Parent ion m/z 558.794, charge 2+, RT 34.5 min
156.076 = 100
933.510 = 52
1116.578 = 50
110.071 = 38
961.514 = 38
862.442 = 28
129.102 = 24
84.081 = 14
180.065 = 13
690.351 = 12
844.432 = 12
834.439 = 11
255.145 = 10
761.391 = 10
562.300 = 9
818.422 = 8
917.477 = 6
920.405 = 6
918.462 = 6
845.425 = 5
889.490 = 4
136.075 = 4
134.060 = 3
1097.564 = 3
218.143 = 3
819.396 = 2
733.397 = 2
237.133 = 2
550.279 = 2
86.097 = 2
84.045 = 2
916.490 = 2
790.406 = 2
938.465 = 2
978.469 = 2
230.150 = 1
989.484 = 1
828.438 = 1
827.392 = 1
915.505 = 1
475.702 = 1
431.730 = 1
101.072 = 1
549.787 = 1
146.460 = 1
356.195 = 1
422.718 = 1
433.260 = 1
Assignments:
- 156.076: y1 +H
- 255.145: y2 +V
- 356.195: y3 +T
- 433.260: b3 +RYI
- 562.300: b4 +E
- 690.351: b5 +Q
- 761.391: b6 +A
- 862.442: b7 +T
- 431.730: b7++
- 961.514: b8 +V
- 237.133: y2-H2O
- 844.432: b7-H2O
- 845.425: b7-NH3
- 422.718: b7-H2O++
- 733.397: a6
- 549.787: p-H2O++
- 550.279: p-NH3++
- 1116.578: p
- 84.045: imm E-H2O
- 86.097: imm L/I
- 101.072: imm Q
- 110.071: imm H
- 136.075: imm Y
Plausible peptides: {"RYIEQATVH": "99%"}
Elemental formula: C49H77N15O15 | Calculated monoisotopic mass: 1115.5724 Da | Bond coverage: 6 of 8 | Measured neutral mass: 1115.573 Da | Order not fixed by the main ion series: R1-I3

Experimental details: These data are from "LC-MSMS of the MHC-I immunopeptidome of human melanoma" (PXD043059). The analysed material came from Homo sapiens. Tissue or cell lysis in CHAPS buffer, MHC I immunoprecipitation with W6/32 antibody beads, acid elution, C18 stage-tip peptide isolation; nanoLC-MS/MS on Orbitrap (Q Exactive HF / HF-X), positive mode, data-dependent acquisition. The sample: extract: MHC class I immunoprecipitated peptides. The analysis was done without digesting the sample with a protease.